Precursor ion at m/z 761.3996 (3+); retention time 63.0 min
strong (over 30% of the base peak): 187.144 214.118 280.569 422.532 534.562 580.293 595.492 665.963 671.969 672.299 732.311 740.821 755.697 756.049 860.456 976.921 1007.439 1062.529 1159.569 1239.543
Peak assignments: 860.46 (y7+); 1062.53 (y9+); 1159.57 (y10+); 580.29 (y10++); 214.12 (b2+)
ID: VNNILKAPEGSPSDVEDIKEK [0.60]
Precursor neutral mass: 2281.177 Da

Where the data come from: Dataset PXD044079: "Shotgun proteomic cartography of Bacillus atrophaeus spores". This one is from Bacillus atrophaeus ATCC 9372. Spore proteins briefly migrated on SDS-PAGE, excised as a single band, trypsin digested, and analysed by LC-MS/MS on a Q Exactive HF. The sample: strain: ATCC 9372; material: spores; extract: SDS-PAGE single band, trypsin digest. The protease used was trypsin. Mass spectrometer: Q Exactive HF.